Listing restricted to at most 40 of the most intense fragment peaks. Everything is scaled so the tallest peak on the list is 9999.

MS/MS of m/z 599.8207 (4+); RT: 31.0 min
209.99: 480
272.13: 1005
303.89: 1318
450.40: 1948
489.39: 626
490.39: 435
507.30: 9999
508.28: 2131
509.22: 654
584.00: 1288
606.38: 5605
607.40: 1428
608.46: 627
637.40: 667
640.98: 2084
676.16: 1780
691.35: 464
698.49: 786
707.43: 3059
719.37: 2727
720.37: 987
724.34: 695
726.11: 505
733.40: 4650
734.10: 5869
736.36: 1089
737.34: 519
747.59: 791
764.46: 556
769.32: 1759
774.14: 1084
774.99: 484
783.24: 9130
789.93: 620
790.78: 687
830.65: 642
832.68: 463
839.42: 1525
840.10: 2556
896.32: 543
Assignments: 450.40 -> y4; 507.30 -> y5; 606.38 -> y6; 303.89 -> y6^2; 719.37 -> y7; 637.40 -> b6; 736.36 -> b7; 584.00 -> b11^2; 676.16 -> b13^2; 733.40 -> b14^2; 783.24 -> b15^2; 839.42 -> b16^2; 896.32 -> b17^2; 774.14 -> b15-H2O^2; 607.40 -> y6 iso1; 720.37 -> y7 iso1; 737.34 -> b7 iso1
Top candidate: ALHDAEVKSSQIADVLLVGGMSR - firm
Chemical formula: C102H174N30O34S
Bonds covered: 10 of 22
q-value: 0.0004
Protein: Heat shock protein hsp-6 (hsp-6, P11141)
Position in protein: 348-370
Species: Caenorhabditis elegans
Neutral mass: 2395.254 Da

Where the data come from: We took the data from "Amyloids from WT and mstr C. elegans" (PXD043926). Biological source: Caenorhabditis elegans. Recorded for this sample: strain: N2; genotype: wild type; material: whole worms; time: young adult; extract: amyloid enrichment (water-recovered, NaCl-precipitated insoluble fraction). The proteins had been digested by trypsin. Spectra were acquired by HCD fragmentation; the instrument was Orbitrap Fusion Lumos. Low-resolution MS/MS; allow 0.5 m/z on fragment masses.